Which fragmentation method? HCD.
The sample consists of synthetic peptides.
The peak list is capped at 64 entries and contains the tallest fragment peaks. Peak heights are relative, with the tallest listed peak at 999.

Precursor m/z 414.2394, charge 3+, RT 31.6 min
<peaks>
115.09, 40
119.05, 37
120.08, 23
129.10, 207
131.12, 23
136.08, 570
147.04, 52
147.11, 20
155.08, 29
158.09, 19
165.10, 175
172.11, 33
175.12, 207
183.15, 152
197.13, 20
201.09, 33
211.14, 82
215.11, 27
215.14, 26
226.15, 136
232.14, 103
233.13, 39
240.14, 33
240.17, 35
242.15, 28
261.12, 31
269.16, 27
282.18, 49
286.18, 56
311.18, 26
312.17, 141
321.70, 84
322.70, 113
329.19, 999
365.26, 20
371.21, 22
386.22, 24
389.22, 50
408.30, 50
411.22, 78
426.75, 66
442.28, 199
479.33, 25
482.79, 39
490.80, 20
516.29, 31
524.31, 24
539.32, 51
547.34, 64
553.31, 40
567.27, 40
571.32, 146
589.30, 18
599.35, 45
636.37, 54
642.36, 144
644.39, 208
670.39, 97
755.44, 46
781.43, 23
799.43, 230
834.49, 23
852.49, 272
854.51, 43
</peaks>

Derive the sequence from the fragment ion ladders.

The uncharged mass of the precursor at m/z 414.2394 (3+) is 1239.696 Da.

From the C-terminus, the y series, with water plus one proton (19.018) as its origin:
y1 175.12: +156.10 = R
y2 232.14: +57.02 = G
y3 329.19: +97.05 = P
y4 442.28: +113.09 = L/I
y5 571.32: +129.04 = E
y6 642.36: +71.04 = A
y7 755.44: +113.08 = L/I
y8 852.49: +97.05 = P
Step from the last y ion to MH+: 388.21 = an unresolved gap

b ladder from the N-terminus, baseline proton = 1.007:
b2 261.12: +260.11 = tentatively L/I + M(+15.99), or P + Y, order unknown
b3 389.22: +128.10 = K
b5 599.35: +210.13 = tentatively L/I + P, order unknown
b6 670.39: +71.04 = A
b7 799.43: +129.04 = E

Putting the steps together: [260.11]KPLAELPGR. This is not a full sequence. I and L are not distinguished.

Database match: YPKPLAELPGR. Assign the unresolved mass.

- YP: calculated 260.116, observed 260.11
The peptide's calculated mass is 1239.698 Da.

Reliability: secure
Peaks accounted for:
y1 175.12
y2 232.14
y3 329.19
y3(2+) 165.10
y4 442.28
y5 571.32
y6 642.36
y7 755.44
y8 852.49
y8(2+) 426.75
y9(2+) 490.80
y10(2+) 539.32
b2 261.12
b3 389.22
b5 599.35
b6 670.39
b7 799.43
y1-NH3 158.09
y2-NH3 215.11
y3-H2O 311.18
y3-NH3 312.17
y5-H2O 553.31
y8-H2O 834.49
b3-H2O 371.21
b7-H2O 781.43
a2 233.13
internal PG 155.08
internal PL-CO 183.15
internal AE 201.09
internal PL 211.14
internal PK 226.15
internal PLA 282.18
internal PLAE 411.22
internal PLAEL 524.31
internal PKPLAE 636.37
immonium Y 136.08